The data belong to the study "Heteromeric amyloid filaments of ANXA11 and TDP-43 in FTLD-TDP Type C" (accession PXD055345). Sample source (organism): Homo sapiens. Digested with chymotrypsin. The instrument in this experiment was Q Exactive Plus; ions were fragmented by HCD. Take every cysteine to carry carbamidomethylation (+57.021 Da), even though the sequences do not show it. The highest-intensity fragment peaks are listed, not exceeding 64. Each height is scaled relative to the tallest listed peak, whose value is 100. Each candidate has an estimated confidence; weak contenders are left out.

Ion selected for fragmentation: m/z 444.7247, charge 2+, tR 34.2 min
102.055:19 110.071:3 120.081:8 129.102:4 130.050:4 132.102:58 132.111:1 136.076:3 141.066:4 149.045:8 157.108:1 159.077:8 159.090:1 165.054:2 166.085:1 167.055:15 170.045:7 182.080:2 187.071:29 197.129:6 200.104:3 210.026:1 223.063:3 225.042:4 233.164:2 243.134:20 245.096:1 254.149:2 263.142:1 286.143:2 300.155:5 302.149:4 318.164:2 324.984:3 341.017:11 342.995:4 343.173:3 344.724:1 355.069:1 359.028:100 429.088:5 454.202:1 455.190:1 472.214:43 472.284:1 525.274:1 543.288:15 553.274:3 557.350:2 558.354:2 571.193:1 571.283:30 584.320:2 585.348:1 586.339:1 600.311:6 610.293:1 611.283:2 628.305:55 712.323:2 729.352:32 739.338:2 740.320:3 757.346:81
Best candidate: RGEEVGEL
Confidence in the match: high
PTMs: none; Intensity explained: 65%; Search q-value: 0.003; Protein: 2',3'-cyclic-nucleotide 3'-phosphodiesterase (CNP, P09543); Location: 360-367; Species: Homo sapiens; Measured neutral mass: 887.435 Da; Residues whose order the peaks leave open: R1-E3
Fragment assignments:
- 132.102: y1
- 318.164: y3
- 343.173: b3
- 472.214: b4
- 571.283: b5
- 286.143: b5 2+
- 628.305: b6
- 757.346: b7
- 243.134: y2-H2O
- 300.155: y3-H2O
- 454.202: b4-H2O
- 455.190: b4-NH3
- 553.274: b5-H2O
- 610.293: b6-H2O
- 611.283: b6-NH3
- 739.338: b7-H2O
- 740.320: b7-NH3
- 543.288: a5
- 600.311: a6
- 729.352: a7
- 159.077: int(GE-CO)
- 187.071: int(GE)
- 102.055: immonium E